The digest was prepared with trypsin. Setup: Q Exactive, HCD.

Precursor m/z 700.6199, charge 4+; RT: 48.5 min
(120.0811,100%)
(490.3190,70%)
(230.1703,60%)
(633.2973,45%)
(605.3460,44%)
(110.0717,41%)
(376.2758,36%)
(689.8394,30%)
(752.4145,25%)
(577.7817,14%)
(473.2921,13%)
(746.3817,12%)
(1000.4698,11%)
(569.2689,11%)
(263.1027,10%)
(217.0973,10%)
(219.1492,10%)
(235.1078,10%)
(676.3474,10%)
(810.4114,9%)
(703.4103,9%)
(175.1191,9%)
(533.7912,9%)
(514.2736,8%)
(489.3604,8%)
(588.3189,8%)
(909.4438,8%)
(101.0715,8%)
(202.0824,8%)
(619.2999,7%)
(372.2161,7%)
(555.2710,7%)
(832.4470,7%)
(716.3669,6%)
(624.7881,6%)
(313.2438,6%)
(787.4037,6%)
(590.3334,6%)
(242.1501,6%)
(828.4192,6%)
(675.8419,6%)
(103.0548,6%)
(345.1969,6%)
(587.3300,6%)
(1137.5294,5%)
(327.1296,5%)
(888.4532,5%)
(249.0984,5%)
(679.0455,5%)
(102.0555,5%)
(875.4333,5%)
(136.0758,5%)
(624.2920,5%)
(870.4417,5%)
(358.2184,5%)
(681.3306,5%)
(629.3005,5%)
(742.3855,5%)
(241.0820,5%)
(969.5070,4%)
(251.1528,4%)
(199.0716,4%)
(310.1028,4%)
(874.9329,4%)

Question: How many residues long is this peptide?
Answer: 22 residues in total.

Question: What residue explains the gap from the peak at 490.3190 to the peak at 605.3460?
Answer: Difference 115.0270, in line with aspartate (D) (residue mass 115.0269).

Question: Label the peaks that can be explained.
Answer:
  376.2758 y1
  490.3190 y2
  605.3460 y3
  752.4145 y4
  202.0824 b2
  828.4192 b7
  1000.4698 b9
  1137.5294 b10
  569.2689 b10++
  633.2973 b11++
  689.8394 b12++
  746.3817 b13++
  810.4114 b14++
  874.9329 b15++
  473.2921 y2-NH3
  587.3300 y3-H2O
  588.3189 y3-NH3
  624.2920 b11-H2O++
  624.7881 b11-NH3++
  681.3306 b12-NH3++
  909.4438 b16-H2O++
  235.1078 int. FD-CO
  242.1501 int. QL
  263.1027 int. FD
  101.0715 immonium Q
  102.0555 immonium E
  110.0717 immonium H
  120.0811 immonium F
  230.1703 whole tag
  875.4333 b15++ 13C

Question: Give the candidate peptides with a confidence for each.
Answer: SNIDRLEGDHQLLQESLVFDNK(+229.16), 0.99

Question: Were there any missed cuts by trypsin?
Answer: Missed after R5; count 1.

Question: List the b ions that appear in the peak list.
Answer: b2, b7, b9, b10, b11, b12, b13, b14 and b15.

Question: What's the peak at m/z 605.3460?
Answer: The peak at m/z 605.3460 is y3: the last 3 residues (DNK), charge 1+.